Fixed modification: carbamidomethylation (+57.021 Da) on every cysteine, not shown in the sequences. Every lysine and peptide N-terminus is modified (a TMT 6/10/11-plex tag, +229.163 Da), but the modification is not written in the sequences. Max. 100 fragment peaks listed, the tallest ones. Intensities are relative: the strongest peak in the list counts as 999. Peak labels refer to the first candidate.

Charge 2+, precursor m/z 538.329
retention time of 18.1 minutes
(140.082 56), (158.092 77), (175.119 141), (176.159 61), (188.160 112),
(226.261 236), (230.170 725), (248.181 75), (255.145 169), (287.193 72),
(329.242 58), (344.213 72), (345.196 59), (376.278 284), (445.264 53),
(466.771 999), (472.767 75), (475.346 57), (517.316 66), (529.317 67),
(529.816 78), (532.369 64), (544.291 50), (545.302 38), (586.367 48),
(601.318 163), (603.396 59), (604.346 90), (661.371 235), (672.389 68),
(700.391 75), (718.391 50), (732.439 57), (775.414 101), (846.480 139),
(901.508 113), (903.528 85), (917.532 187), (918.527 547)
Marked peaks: 230.170 (whole tag), 345.196 (b1), 376.278 (y1), 445.264 (a3), 475.346 (y2), 529.317 (parent-H2O(2+)), 529.816 (parent-NH3(2+)), 532.369 (y3), 544.291 (b4), 586.367 (y4-NH3), 601.318 (b5), 603.396 (y4), 672.389 (a6), 700.391 (b6)
What it could be:
- DGAAGVK - 0.95
Modifications: only the fixed ones; Explained intensity: 32%; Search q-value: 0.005; Measured neutral mass: 1074.643 Da

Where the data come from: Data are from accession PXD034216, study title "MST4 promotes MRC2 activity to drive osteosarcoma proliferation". This one is from Homo sapiens. The sample: strain: SaOS-2; material: osteosarcoma cells; tmt mix: MST4 overexpression and empty vector control, three replicates each. The digest was prepared with trypsin. The peptide ions were fragmented by HCD; the mass spectrometer was Orbitrap Fusion.